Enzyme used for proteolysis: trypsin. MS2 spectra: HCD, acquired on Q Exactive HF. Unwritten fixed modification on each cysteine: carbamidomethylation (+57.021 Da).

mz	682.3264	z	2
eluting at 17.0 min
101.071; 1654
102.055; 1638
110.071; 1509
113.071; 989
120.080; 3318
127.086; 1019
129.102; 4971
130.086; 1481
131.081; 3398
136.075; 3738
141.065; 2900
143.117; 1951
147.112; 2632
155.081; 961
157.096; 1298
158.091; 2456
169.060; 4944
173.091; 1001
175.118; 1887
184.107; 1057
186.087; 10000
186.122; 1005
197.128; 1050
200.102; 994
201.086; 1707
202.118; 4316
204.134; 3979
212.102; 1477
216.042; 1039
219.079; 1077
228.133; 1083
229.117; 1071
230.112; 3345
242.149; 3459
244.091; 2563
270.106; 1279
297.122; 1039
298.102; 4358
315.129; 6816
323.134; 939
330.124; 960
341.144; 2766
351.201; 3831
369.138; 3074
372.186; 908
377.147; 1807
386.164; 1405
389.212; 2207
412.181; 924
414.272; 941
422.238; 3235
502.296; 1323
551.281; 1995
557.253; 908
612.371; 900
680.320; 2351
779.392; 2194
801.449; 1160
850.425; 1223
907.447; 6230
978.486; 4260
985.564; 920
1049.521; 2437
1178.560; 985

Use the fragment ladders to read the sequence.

In neutral form, the 2+ precursor at m/z 682.3264 has a mass of 1362.638 Da.

y series read C-terminus first; origin at water plus a proton (19.018):
y1 147.112: +128.094 = K
y2 204.134: +57.022 = G
y3 351.201: +147.067 = F
y4 422.238: +71.037 = A
y5 551.281: +129.043 = E
y6 680.320: +129.039 = E
y7 779.392: +99.072 = V
y8 850.425: +71.033 = A
y9 907.447: +57.022 = G
y10 978.486: +71.039 = A
y11 1049.521: +71.035 = A
y12 1178.560: +129.039 = E
Between the last y ion and the whole peptide (MH+): 185.09 = a gap that fits A + N, or G + Q (order open)

b-ion ladder, read starting at the N-terminus, from a single proton (1.007):
b2 186.087: +185.080 = a gap that fits A + N, or G + Q (order open)
b3 315.129: +129.042 = E
b4 386.164: +71.035 = A

Sequence with mass gaps: [gap 185.080]EAAGAVEEAFGK.

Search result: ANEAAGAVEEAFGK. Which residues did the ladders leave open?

AN weighs 185.080, for the gap of 185.080.
Peptide mass: 1362.642 Da (calculated).

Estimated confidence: confident
Annotation:
| m/z | ion |
|---|---|
| 147.112 | y1 |
| 204.134 | y2 |
| 351.201 | y3 |
| 422.238 | y4 |
| 551.281 | y5 |
| 680.320 | y6 |
| 779.392 | y7 |
| 850.425 | y8 |
| 907.447 | y9 |
| 978.486 | y10 |
| 1049.521 | y11 |
| 1178.560 | y12 |
| 186.087 | b2 |
| 315.129 | b3 |
| 386.164 | b4 |
| 129.102 | y1-H2O |
| 130.086 | y1-NH3 |
| 186.122 | y2-H2O |
| 169.060 | b2-NH3 |
| 297.122 | b3-H2O |
| 298.102 | b3-NH3 |
| 369.138 | b4-NH3 |
| 158.091 | a2 |
| 173.091 | internal EA-CO |
| 200.102 | internal AAG |
| 201.086 | internal EA |
| 228.133 | internal GAV |
| 229.117 | internal VE |
| 244.091 | internal NE |
| 102.055 | immonium E |
| 120.080 | immonium F |